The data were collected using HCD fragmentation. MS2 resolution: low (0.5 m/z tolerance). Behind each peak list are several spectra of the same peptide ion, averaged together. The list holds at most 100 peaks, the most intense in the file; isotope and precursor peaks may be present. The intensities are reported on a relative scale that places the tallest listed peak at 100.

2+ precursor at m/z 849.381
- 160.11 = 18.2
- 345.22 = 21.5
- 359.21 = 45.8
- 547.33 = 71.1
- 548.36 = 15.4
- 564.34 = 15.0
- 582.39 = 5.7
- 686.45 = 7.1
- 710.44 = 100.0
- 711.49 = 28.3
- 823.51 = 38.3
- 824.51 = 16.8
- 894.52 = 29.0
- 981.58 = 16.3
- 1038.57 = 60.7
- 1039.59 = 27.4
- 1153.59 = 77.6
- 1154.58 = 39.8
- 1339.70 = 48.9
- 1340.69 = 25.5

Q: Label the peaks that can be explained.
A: 547.33 y5; 710.44 y6 +Y; 823.51 y7 +I; 894.52 y8 +A; 981.58 y9 +S; 1038.57 y10 +G; 1153.59 y11 +D; 1339.70 y12 +W; 359.21 b3 +TAW; 548.36 y5 isotope; 711.49 y6 isotope; 824.51 y7 isotope; 1039.59 y10 isotope; 1154.58 y11 isotope; 1340.69 y12 isotope

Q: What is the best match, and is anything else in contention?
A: TAWWDGSAIYGNNDK
Confidence in the match: confident